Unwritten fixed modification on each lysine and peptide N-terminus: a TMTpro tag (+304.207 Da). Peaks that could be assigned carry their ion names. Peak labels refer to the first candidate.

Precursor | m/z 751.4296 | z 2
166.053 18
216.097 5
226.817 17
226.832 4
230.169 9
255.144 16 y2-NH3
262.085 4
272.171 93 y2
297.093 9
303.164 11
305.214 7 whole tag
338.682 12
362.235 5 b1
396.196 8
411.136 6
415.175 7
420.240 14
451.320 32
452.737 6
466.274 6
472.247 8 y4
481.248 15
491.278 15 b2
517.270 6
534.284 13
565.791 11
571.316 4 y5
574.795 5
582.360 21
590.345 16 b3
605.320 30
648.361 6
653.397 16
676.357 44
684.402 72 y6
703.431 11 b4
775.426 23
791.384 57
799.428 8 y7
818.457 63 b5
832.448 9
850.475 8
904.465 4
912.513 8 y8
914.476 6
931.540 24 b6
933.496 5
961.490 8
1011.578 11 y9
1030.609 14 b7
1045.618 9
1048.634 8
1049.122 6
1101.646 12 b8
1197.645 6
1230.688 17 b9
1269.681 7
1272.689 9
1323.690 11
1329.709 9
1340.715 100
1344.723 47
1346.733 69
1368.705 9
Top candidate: GEVLDIVAEPR, probability 99%
Elemental formula: C60[13C]7H113N15[15N]2O21
Error: -1.7 ppm
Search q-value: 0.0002
Probably mixed in: NDAADLGAAGGMGGMGGMGGMM(ox) [z=3] - 166.05 y1, 297.09 y2, 411.14 y4, 534.28 b2, 605.32 b3, 676.36 b4, 791.38 b5, 904.47 b6, 961.49 b7

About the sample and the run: Proteolysis was carried out with trypsin. Source instrument: Orbitrap Fusion Lumos.